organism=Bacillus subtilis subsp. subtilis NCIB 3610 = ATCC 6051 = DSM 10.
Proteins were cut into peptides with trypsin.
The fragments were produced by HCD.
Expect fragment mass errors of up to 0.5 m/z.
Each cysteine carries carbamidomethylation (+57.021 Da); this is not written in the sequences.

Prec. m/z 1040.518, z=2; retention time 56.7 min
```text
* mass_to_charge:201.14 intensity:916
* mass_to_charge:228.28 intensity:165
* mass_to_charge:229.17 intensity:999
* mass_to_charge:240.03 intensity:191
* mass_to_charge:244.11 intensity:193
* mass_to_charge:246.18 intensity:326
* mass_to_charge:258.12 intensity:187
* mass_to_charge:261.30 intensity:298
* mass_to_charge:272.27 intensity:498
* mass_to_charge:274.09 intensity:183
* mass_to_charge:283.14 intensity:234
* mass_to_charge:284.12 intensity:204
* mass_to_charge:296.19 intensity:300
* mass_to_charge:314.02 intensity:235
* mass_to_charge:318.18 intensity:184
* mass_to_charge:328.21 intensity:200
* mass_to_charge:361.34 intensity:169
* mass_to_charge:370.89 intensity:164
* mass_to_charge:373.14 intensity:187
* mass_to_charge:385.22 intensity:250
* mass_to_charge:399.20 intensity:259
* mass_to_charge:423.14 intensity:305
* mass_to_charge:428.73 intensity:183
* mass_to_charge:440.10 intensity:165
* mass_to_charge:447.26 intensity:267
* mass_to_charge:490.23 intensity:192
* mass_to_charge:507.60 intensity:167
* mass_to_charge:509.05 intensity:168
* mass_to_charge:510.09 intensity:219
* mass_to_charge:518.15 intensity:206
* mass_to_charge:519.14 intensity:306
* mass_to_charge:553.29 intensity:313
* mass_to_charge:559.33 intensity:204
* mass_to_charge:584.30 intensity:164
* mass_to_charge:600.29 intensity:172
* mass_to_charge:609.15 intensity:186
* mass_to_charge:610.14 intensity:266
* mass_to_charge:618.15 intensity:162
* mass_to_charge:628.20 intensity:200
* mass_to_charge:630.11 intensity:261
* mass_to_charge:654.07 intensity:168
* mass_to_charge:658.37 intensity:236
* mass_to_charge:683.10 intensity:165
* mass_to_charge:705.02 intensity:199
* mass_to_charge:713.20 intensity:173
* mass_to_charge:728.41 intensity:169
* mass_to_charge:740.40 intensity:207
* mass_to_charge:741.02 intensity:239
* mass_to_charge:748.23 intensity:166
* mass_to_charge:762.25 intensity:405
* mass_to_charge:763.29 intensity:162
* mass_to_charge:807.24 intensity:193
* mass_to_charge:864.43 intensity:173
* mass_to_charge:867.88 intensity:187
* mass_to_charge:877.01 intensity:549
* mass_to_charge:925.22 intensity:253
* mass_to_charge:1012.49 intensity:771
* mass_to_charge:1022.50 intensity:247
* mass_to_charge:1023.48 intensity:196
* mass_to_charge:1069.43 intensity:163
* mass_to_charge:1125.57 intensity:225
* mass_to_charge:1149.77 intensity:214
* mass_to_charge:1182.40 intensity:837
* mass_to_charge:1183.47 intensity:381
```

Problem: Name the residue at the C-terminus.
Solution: K = lysine.

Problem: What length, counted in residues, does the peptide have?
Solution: Residues: 20.

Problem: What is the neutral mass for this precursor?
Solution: Multiplying (m/z − 1.00728) by 2 gives a neutral mass of 2079.021 Da.

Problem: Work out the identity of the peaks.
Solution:
201.14	a2+
229.17	b2+
246.18	y2+
328.21	b3+
361.34	y3+
519.14	y5+
705.02	y6+
762.25	y7+
763.29	y7+ M+1
877.01	y17++
925.22	y8+
1012.49	y9+
1125.57	y10+
1182.40	y11+
1183.47	y11+ M+1

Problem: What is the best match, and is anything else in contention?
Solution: DLVPSEGSIGISYGWTGDVK [0.99]

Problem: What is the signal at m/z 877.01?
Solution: You are looking at y17++ at m/z 877.01, which corresponds to the last 17 residues (PSEGSIGISYGWTGDVK), charge 2+.

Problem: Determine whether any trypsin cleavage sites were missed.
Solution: It has none.